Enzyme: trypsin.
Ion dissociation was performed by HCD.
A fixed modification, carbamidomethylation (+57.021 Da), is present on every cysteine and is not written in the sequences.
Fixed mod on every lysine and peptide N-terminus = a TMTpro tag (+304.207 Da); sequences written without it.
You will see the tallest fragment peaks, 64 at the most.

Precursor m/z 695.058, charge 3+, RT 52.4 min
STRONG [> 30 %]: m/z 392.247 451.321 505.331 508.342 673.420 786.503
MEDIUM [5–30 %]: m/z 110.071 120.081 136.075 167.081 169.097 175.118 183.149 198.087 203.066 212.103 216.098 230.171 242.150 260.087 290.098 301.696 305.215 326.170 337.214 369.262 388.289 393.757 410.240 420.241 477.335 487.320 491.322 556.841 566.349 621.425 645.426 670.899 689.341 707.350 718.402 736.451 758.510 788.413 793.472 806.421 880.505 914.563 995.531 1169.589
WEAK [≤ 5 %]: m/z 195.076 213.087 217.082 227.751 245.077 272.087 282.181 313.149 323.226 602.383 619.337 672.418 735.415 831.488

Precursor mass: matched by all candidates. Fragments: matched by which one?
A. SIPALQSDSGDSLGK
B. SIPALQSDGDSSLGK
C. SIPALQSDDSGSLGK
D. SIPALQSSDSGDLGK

Answer: D
Matched b and y ions by option: 11 for A, 10 for B, 10 for C and 14 for D.

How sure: 0.99
Fragment annotation:
- 451.32: y1
- 508.34: y2
- 621.43: y3
- 736.45: y4
- 793.47: y5
- 880.51: y6
- 995.53: y7
- 1169.59: y9
- 392.25: b1
- 505.33: b2
- 602.38: b3
- 673.42: b4
- 786.50: b5
- 914.56: b6
- 487.32: b2-H2O
- 477.34: a2
- 645.43: a4
- 758.51: a5
- 169.10: int PA
- 198.09: int QS-H2O
- 203.07: int SD
- 216.10: int QS
- 242.15: int LQ
- 260.09: int DSG
- 272.09: int SSD-H2O
- 282.18: int IPA
- 290.10: int SSD
- 410.24: int PALQ
- 305.22: tag ion